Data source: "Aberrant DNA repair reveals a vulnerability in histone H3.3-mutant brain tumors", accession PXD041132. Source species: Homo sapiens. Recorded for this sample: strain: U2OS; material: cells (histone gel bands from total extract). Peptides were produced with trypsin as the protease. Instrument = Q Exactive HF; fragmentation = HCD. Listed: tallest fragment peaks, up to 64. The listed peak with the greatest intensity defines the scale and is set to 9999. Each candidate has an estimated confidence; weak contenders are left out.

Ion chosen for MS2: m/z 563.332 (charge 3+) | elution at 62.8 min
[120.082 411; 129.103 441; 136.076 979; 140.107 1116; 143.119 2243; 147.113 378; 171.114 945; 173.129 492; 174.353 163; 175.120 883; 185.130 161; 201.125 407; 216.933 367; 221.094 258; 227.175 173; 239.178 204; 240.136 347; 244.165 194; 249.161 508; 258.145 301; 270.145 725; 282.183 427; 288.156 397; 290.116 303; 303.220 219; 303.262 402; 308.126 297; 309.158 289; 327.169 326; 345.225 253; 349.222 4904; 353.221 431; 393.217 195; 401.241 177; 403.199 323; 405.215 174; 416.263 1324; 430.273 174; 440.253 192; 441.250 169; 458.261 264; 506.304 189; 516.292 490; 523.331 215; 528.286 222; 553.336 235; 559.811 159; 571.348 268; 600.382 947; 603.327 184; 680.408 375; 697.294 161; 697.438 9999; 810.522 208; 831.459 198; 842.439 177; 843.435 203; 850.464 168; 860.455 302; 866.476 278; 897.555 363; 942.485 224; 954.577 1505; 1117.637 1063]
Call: GLSSLLYGSIPK(+56.03)AAVR
How sure: 90%
Mods: propionylation on K12 | Chemical formula: C77H130N20O22 | Calculated mass: 1686.9669 Da | Bonds covered: 12 of 15 | Source protein: Tricarboxylate transport protein, mitochondrial (SLC25A1, P53007) | Taxon: Homo sapiens | Neutral mass: 1686.974 Da | Order not fixed by the main ion series: G1-L2, S4-L5, A14-V15
Peaks accounted for:
[120.082 411 unknown; 129.103 441 unknown; 136.076 979 immonium Y; 140.107 1116 unknown; 143.119 2243 a2; 147.113 378 unknown; 171.114 945 b2; 173.129 492 internal LS-CO; 174.353 163 unknown; 175.120 883 y1; 185.130 161 unknown; 201.125 407 internal LS; 216.933 367 unknown; 221.094 258 internal YG; 227.175 173 internal LL; 239.178 204 unknown; 240.136 347 b3-H2O; 244.165 194 unknown; 249.161 508 unknown; 258.145 301 b3; 270.145 725 internal LSS-H2O; 282.183 427 internal PK(+56.03); 288.156 397 internal LSS; 290.116 303 internal YGS-H2O; 303.220 219 unknown; 303.262 402 unknown; 308.126 297 internal YGS; 309.158 289 unknown; 327.169 326 b4-H2O; 345.225 253 y3; 349.222 4904 y6 2+; 353.221 431 internal PK(+56.03)A; 393.217 195 unknown; 401.241 177 internal LSSL; 403.199 323 unknown; 405.215 174 unknown; 416.263 1324 y4; 430.273 174 unknown; 440.253 192 b5-H2O; 441.250 169 unknown; 458.261 264 b5; 506.304 189 unknown; 516.292 490 unknown; 523.331 215 unknown; 528.286 222 unknown; 553.336 235 b6-H2O; 559.811 159 unknown; 571.348 268 b6; 600.382 947 y5; 603.327 184 unknown; 680.408 375 y6-NH3; 697.294 161 unknown; 697.438 9999 y6; 810.522 208 y7; 831.459 198 unknown; 842.439 177 unknown; 843.435 203 unknown; 850.464 168 unknown; 860.455 302 b9-H2O; 866.476 278 unknown; 897.555 363 y8; 942.485 224 unknown; 954.577 1505 y9; 1117.637 1063 y10]